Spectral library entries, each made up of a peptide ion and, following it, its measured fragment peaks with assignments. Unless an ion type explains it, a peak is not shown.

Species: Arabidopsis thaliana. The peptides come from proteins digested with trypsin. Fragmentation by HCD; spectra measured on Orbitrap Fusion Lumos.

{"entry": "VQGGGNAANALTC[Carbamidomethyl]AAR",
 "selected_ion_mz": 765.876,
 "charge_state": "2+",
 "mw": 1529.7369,
 "masses": [175.119, 186.088, 200.140, 211.108, 228.135, 285.157, 317.194, 477.226, 496.216, 578.274, 595.297, 691.357, 707.336, 762.396, 859.416, 876.439, 930.455, 947.477, 1018.512, 1132.552, 1189.578, 1246.601, 1286.595, 1303.619, 1414.649],
 "heights": [216, 71, 62, 161, 271, 83, 71, 138, 80, 304, 94, 249, 132, 304, 60, 509, 58, 577, 303, 123, 143, 177, 108, 1000, 62],
 "ann": ["y1", "int. QG", "a2", "b2-NH3", "b2", "b3", "y3", "y4", "b6-NH3", "y5", "y12++", "y6", "y15-H2O++", "y7", "y8-NH3", "y8", "y9-NH3", "y9", "y10", "y11", "y12", "y13", "y14-NH3", "y14", "y15-NH3"]}
Assignment confidence: 0.99

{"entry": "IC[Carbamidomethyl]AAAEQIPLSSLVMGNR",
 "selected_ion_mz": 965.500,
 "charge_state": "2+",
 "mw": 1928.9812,
 "masses": [175.119, 232.075, 240.098, 246.128, 258.109, 274.123, 303.113, 329.147, 343.162, 345.160, 346.183, 374.150, 400.184, 416.199, 459.240, 477.225, 487.235, 498.293, 576.294, 597.361, 616.279, 689.375, 727.316, 744.337, 857.424, 863.444, 976.531, 1055.567, 1056.557, 1073.581, 1186.664, 1297.696, 1314.722, 1425.750, 1443.765, 1514.800, 1585.839, 1656.872],
 "heights": [28, 28, 15, 17, 24, 85, 104, 36, 27, 109, 30, 85, 18, 68, 23, 59, 35, 16, 31, 22, 36, 19, 15, 82, 30, 53, 20, 26, 46, 1000, 161, 34, 137, 16, 129, 107, 51, 53],
 "ann": ["y1", "int. C[Carbamidomethyl]A", "int. EQ-H2O", "a2", "int. EQ", "b2", "int. C[Carbamidomethyl]AA", "int. AEQ", "int. AAAE", "b3", "y3", "int. C[Carbamidomethyl]AAA", "int. AAEQ", "b4", "a5", "y4", "b5", "int. PLSSL", "y5", "int. PLSSLV", "b6", "y6", "b7-NH3", "b7", "b8", "y8", "y9", "y10-H2O", "y10-NH3", "y10", "y11", "y12-NH3", "y12", "y13-H2O", "y13", "y14", "y15", "y16"]}
Assignment confidence: 0.99

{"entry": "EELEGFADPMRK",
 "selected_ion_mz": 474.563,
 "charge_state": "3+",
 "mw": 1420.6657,
 "masses": [129.103, 130.087, 147.113, 231.098, 241.083, 266.158, 334.140, 461.235, 516.752, 525.757, 531.308, 582.294, 646.336, 717.373, 921.464],
 "heights": [302, 129, 326, 146, 169, 376, 97, 360, 258, 204, 1000, 102, 235, 271, 142],
 "ann": ["y1-H2O", "y1-NH3", "y1", "a2", "b2-H2O", "y4++", "int. EGF", "y8++", "y9-H2O++", "y9++", "y4", "y10++", "y5", "y6", "y8"]}
Assignment confidence: 0.99

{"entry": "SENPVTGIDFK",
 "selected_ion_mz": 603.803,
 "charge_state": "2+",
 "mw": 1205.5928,
 "masses": [120.081, 129.102, 147.113, 189.087, 217.082, 294.182, 311.172, 331.125, 391.199, 409.209, 438.746, 579.315, 680.364, 779.427, 876.486, 990.528],
 "heights": [470, 364, 257, 651, 804, 459, 173, 184, 257, 183, 222, 331, 655, 191, 1000, 361],
 "ann": ["imm F", "y1-H2O", "y1", "a2", "b2", "y2", "int. NPV", "b3", "y3-H2O", "y3", "y8++", "y5", "y6", "y7", "y8", "y9"]}
Assignment confidence: 0.99